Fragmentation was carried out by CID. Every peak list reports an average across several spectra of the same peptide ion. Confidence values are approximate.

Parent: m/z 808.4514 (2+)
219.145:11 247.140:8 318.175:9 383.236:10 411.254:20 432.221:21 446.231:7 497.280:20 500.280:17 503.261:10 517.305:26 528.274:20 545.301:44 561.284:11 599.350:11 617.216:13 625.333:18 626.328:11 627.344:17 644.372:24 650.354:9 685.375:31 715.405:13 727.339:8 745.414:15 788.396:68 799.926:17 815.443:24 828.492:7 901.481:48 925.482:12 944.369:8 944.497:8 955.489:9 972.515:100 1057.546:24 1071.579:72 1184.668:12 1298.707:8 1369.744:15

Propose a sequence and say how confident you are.
1. FVANLVALYQNHVK: 99%

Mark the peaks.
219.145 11 a2+
247.140 8 b2+
318.175 9 b3+
383.236 10 y3+
411.254 20 unassigned
432.221 21 b4+
446.231 7 unassigned
497.280 20 y4+
500.280 17 unassigned
503.261 10 unassigned
517.305 26 a5+
528.274 20 b5-NH3+
545.301 44 b5+
561.284 11 unassigned
599.350 11 unassigned
617.216 13 unassigned
625.333 18 y5+
626.328 11 y5+ isotope
627.344 17 b6-NH3+
644.372 24 b6+
650.354 9 unassigned
685.375 31 y12++
715.405 13 b7+
727.339 8 unassigned
745.414 15 unassigned
788.396 68 y6+
799.926 17 precursor-NH3++
815.443 24 unassigned
828.492 7 b8+
901.481 48 y7+
925.482 12 unassigned
944.369 8 unassigned
944.497 8 unassigned
955.489 9 y8-NH3+
972.515 100 y8+
1057.546 24 unassigned
1071.579 72 y9+
1184.668 12 y10+
1298.707 8 y11+
1369.744 15 y12+

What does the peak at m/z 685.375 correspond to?
What appears at m/z 685.375 is y12++, namely the last 12 residues (ANLVALYQNHVK), charge 2+.

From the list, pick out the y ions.
y3, y4, y5, y6, y7, y8, y9, y10, y11 and y12.

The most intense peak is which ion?
m/z 972.515 = y8+; the last 8 residues (ALYQNHVK), charge 1+.

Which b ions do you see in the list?
b2, b3, b4, b5, b6, b7 and b8.